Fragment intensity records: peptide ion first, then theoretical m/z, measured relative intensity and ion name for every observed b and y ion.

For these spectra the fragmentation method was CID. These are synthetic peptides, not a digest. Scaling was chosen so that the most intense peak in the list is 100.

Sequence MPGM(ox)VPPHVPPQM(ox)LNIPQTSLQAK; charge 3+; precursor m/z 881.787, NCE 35
1) (872.484, 100) y8
2) (863.390, 58) b8
3) (841.451, 30) y15(2+)
4) (1056.567, 25) y19(2+)
5) (962.459, 23) b9
6) (829.896, 22) b15(2+)
7) (772.875, 19) b14(2+)
8) (1106.101, 16) y20(2+)
9) (792.924, 13) y14(2+)
10) (744.398, 11) y13(2+)
11) (647.372, 10) y6
12) (1059.511, 10) b10
13) (1099.611, 10) y10
14) (775.431, 9) y7
15) (1249.124, 8) b23(2+)
16) (985.568, 8) y9
17) (1213.605, 7) b22(2+)
18) (1149.576, 7) b21(2+)
19) (716.333, 7) b13(2+)
20) (1156.564, 7) b11
21) (1049.518, 6) b19(2+)
22) (1008.041, 6) y18(2+)
23) (934.965, 6) b17(2+)
24) (959.514, 6) y17(2+)
25) (726.331, 5) b7
26) (546.325, 5) y5
27) (532.226, 4) b5
28) (1208.130, 4) y22(2+)
29) (436.745, 4) y8(2+)
30) (998.994, 4) b18(2+)
31) (1212.695, 4) y11
32) (1179.619, 4) y21(2+)
33) (432.199, 4) b8(2+)
34) (680.369, 3) y12(2+)
35) (459.293, 3) y4
36) (530.259, 3) b10(2+)
37) (890.985, 3) y16(2+)
38) (629.279, 3) b6
39) (493.287, 3) y9(2+)
40) (550.309, 2) y10(2+)
41) (1284.623, 2) b12
42) (1256.656, 2) y23(2+)
43) (886.438, 2) b16(2+)
44) (286.122, 2) b3
45) (433.157, 2) b4
46) (346.208, 2) y3
47) (324.190, 2) y6(2+)
48) (1487.789, 2) y13
49) (1681.894, 1) y15
50) (1431.658, 1) b13
51) (1544.742, 1) b14
52) (1359.730, 1) y12
53) (1658.785, 1) b15
54) (1771.869, 1) b16
55) (1584.841, 1) y14
56) (1780.963, 1) y16
57) (388.219, 1) y7(2+)

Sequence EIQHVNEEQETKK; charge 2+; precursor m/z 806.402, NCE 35
1) (1005.485, 100) y8
2) (1104.553, 58) y9
3) (1241.612, 47) y10
4) (621.310, 45) y10(2+)
5) (741.881, 44) y12(2+)
6) (607.320, 41) b5
7) (762.399, 36) y6
8) (733.350, 31) b12(2+)
9) (685.339, 27) y11(2+)
10) (1236.549, 27) b10
11) (490.228, 24) b8(2+)
12) (508.251, 18) b4
13) (376.255, 17) y3
14) (850.405, 16) b7
15) (1107.506, 15) b9
16) (633.357, 15) y5
17) (1337.597, 15) b11
18) (979.448, 14) b8
19) (891.442, 13) y7
20) (505.298, 11) y4
21) (1465.692, 9) b12
22) (721.363, 7) b6
23) (371.193, 3) b3
24) (446.225, 2) y7(2+)
25) (1482.755, 2) y12
26) (1369.671, 2) y11
27) (275.208, 1) y2
28) (552.780, 1) y9(2+)

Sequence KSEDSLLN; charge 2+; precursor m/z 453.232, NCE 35
1) (773.404, 100) b7
2) (660.320, 20) b6
3) (133.061, 13) y1
4) (246.145, 10) y2
5) (387.206, 7) b7(2+)
6) (547.236, 2) b5
7) (345.177, 2) b3
8) (561.288, 2) y5
9) (446.261, 2) y4
10) (460.204, 2) b4
11) (690.330, 1) y6
12) (274.122, 1) b5(2+)
13) (216.134, 1) b2
14) (777.362, 1) y7

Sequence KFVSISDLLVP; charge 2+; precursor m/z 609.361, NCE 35
1) (1102.651, 100) b10
2) (551.829, 76) b10(2+)
3) (1003.582, 21) b9
4) (502.295, 10) b9(2+)
5) (575.355, 4) b5
6) (215.139, 3) y2
7) (890.498, 1) b8
8) (375.239, 1) b3
9) (643.366, 1) y6
10) (556.334, 1) y5
11) (462.271, 1) b4
12) (441.307, 1) y4
13) (843.482, 1) y8
14) (445.753, 1) b8(2+)
15) (777.414, 1) b7
16) (662.387, 1) b6
17) (328.223, 1) y3
18) (756.450, 1) y7
19) (276.171, 1) b2
20) (1089.619, 1) y10
21) (942.551, 1) y9
22) (389.211, 1) b7(2+)
23) (288.181, 1) b5(2+)
24) (331.697, 1) b6(2+)

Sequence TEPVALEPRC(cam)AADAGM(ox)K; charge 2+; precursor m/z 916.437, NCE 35
1) (801.392, 100) y15(2+)
2) (1410.668, 51) b13
3) (1092.492, 37) y10
4) (769.867, 28) b15(2+)
5) (422.207, 20) y4
6) (740.383, 11) b7
7) (1221.535, 10) y11
8) (1334.619, 6) y12
9) (1405.656, 6) y13
10) (1481.705, 6) b14
11) (611.271, 6) y11(2+)
12) (611.340, 6) b6
13) (703.332, 5) y13(2+)
14) (741.356, 4) b14(2+)
15) (1224.604, 4) b11
16) (537.234, 4) y5
17) (1295.641, 4) b12
18) (351.170, 4) y3
19) (843.385, 4) b16(2+)
20) (1538.727, 4) b15
21) (498.223, 3) y9(2+)
22) (498.256, 3) b5
23) (667.813, 3) y12(2+)
24) (839.339, 3) y8
25) (865.914, 2) y16(2+)
26) (705.838, 2) b13(2+)
27) (608.271, 2) y6
28) (1601.777, 2) y15
29) (679.308, 2) y7
30) (427.219, 1) b4
31) (1153.567, 1) b10
32) (993.536, 1) b9
33) (995.440, 1) y9
34) (294.148, 1) y2
35) (1685.762, 1) b16
36) (328.150, 1) b3
37) (1504.725, 1) y14
38) (648.324, 1) b12(2+)
39) (420.173, 1) y8(2+)
40) (577.287, 1) b10(2+)
41) (497.272, 1) b9(2+)

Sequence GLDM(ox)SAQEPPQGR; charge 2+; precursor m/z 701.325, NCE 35
1) (554.305, 100) y5
2) (848.345, 55) b8
3) (683.347, 21) y6
4) (811.406, 9) y7
5) (1170.510, 9) b11
6) (719.303, 6) b7
7) (616.272, 5) y11(2+)
8) (882.443, 5) y8
9) (591.244, 4) b6
10) (969.475, 4) y9
11) (457.252, 4) y4
12) (232.140, 3) y2
13) (945.398, 3) b9
14) (558.759, 3) y10(2+)
15) (433.175, 2) b4
16) (1227.531, 1) b12
17) (520.207, 1) b5
18) (360.199, 1) y3
19) (1116.510, 1) y10
20) (1042.451, 1) b10
21) (286.140, 1) b3
22) (1231.537, 1) y11
23) (485.241, 1) y9(2+)
24) (342.177, 1) y6(2+)
25) (406.206, 1) y7(2+)

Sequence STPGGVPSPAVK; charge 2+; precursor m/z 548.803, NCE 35
1) (454.764, 100) y10(2+)
2) (598.356, 8) y6
3) (499.251, 4) b6
4) (908.520, 2) y10
5) (754.446, 1) y8
6) (697.424, 1) y7
7) (950.494, 1) b11
8) (811.467, 1) y9
9) (189.087, 1) b2
10) (414.271, 1) y4
11) (343.161, 1) b4
12) (400.183, 1) b5
13) (505.287, 1) y11(2+)
14) (683.336, 1) b8
15) (501.303, 1) y5
16) (596.304, 1) b7
17) (286.140, 1) b3
18) (851.426, 1) b10
19) (246.181, 1) y2
20) (406.237, 1) y9(2+)
21) (1009.568, 1) y11
22) (349.216, 1) y7(2+)

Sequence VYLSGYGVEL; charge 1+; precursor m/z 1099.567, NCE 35
1) (839.430, 100) b8
2) (968.472, 85) b9
3) (837.435, 29) y8
4) (724.351, 21) y7
5) (740.361, 20) b7
6) (683.340, 20) b6
7) (637.319, 13) y6
8) (580.298, 9) y5
9) (376.223, 3) b3
10) (520.277, 2) b5
11) (1000.499, 1) y9
12) (463.255, 1) b4
13) (417.234, 1) y4
14) (360.213, 1) y3

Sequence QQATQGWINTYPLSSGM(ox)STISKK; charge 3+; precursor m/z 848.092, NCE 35
1) (993.504, 100) y18(2+)
2) (815.411, 36) y15(2+)
3) (871.953, 31) y16(2+)
4) (1057.533, 24) y19(2+)
5) (1143.575, 20) y21(2+)
6) (626.334, 18) y12(2+)
7) (1251.661, 17) y12
8) (964.993, 16) y17(2+)
9) (1108.057, 13) y20(2+)
10) (707.866, 6) y13(2+)
11) (758.390, 5) y14(2+)
12) (954.492, 4) y9
13) (1041.525, 3) y10
14) (521.266, 3) y10(2+)
15) (867.460, 2) y8
16) (614.289, 2) b6
17) (800.369, 2) b7
18) (576.372, 2) y5
19) (475.324, 2) y4
20) (1291.607, 2) b11
21) (1207.605, 2) y22(2+)
22) (913.453, 2) b8
23) (429.209, 2) b4
24) (362.240, 1) y3
25) (1154.609, 1) y11
26) (1414.725, 1) y13
27) (1128.543, 1) b10
28) (663.404, 1) y6
29) (557.268, 1) b5
30) (810.439, 1) y7
31) (275.208, 1) y2
32) (477.750, 1) y9(2+)
33) (257.124, 1) b2
34) (1027.496, 1) b9
35) (434.234, 1) y8(2+)
36) (328.162, 1) b3
37) (577.808, 1) y11(2+)
38) (332.205, 1) y6(2+)
39) (1629.815, 1) y15
40) (1501.743, 1) b13
41) (1515.772, 1) y14
42) (1742.899, 1) y16
43) (1588.775, 1) b14

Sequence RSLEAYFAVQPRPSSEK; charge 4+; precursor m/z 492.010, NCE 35
1) (623.333, 100) y11(2+)
2) (549.799, 60) y10(2+)
3) (415.891, 45) y11(3+)
4) (514.280, 39) y9(2+)
5) (470.245, 38) y12(3+)
6) (557.304, 33) b5
7) (720.367, 24) b6
8) (434.222, 20) b7(2+)
9) (469.740, 15) b8(2+)
10) (360.687, 14) b6(2+)
11) (400.717, 12) y7(2+)
12) (704.865, 10) y12(2+)
13) (486.267, 10) b4
14) (464.746, 8) y8(2+)
15) (583.304, 5) b10(2+)
16) (631.830, 5) b11(2+)
17) (606.976, 4) b16(3+)
18) (740.383, 3) y13(2+)
19) (574.633, 3) y15(3+)
20) (519.274, 3) b9(2+)
21) (867.436, 3) b7
22) (603.644, 3) y16(3+)
23) (547.272, 2) y5
24) (366.868, 2) y10(3+)
25) (357.224, 2) b3
26) (279.156, 2) b5(2+)
27) (243.637, 1) b4(2+)
28) (235.129, 1) y6(3+)
29) (343.189, 1) y9(3+)
30) (709.881, 1) b12(2+)
31) (938.473, 1) b8
32) (274.140, 1) y5(2+)
33) (244.140, 1) b2
34) (703.373, 1) y6
35) (450.219, 1) y4
36) (363.187, 1) y3
37) (310.166, 1) y8(3+)
38) (505.940, 1) b13(3+)
39) (800.426, 1) y7
40) (352.190, 1) y6(2+)
41) (276.155, 1) y2
42) (758.407, 1) b13(2+)
43) (147.113, 1) y1
44) (267.480, 1) y7(3+)
45) (179.116, 1) b3(2+)
46) (182.097, 1) y3(2+)
47) (801.923, 1) b14(2+)
48) (845.439, 1) b15(2+)
49) (1037.542, 1) b9
50) (861.446, 1) y15(2+)
51) (928.485, 1) y8
52) (493.925, 1) y13(3+)
53) (1165.600, 1) b10

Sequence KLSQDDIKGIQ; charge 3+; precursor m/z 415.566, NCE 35
1) (549.811, 100) b10(2+)
2) (558.361, 36) y5
3) (558.798, 36) y10(2+)
4) (445.277, 28) y4
5) (147.076, 22) y1
6) (687.331, 19) b6
7) (400.711, 19) b7(2+)
8) (344.169, 16) b6(2+)
9) (286.656, 11) b5(2+)
10) (800.415, 9) b7
11) (260.160, 9) y2
12) (394.711, 9) y7(2+)
13) (279.684, 8) y5(2+)
14) (242.186, 8) b2
15) (464.759, 8) b8(2+)
16) (493.269, 7) b9(2+)
17) (572.304, 6) b5
18) (317.182, 6) y3
19) (673.388, 6) y6
20) (457.277, 5) b4
21) (337.198, 5) y6(2+)
22) (502.256, 4) y9(2+)
23) (458.740, 2) y8(2+)
24) (229.142, 2) b4(2+)
25) (788.415, 1) y7
26) (928.510, 1) b8
27) (223.142, 1) y4(2+)
28) (985.531, 1) b9
29) (916.473, 1) y8

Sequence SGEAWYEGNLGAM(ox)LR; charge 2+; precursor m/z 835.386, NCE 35
1) (1139.551, 100) y10
2) (563.297, 96) y5
3) (976.488, 76) y9
4) (847.445, 70) y8
5) (676.381, 46) y6
6) (1107.474, 44) b10
7) (823.326, 28) b7
8) (694.283, 27) b6
9) (531.220, 25) b5
10) (663.319, 24) y11(2+)
11) (790.424, 23) y7
12) (1325.631, 22) y11
13) (698.838, 19) y12(2+)
14) (506.276, 17) y4
15) (435.238, 17) y3
16) (1495.652, 12) b14
17) (1235.533, 10) b12
18) (288.203, 9) y2
19) (994.390, 9) b9
20) (1382.568, 9) b13
21) (1164.496, 8) b11
22) (345.140, 8) b4
23) (880.347, 7) b8
24) (763.359, 7) y13(2+)
25) (570.279, 4) y10(2+)
26) (1396.668, 3) y12
27) (1525.710, 2) y13
28) (274.103, 2) b3
29) (424.226, 1) y8(2+)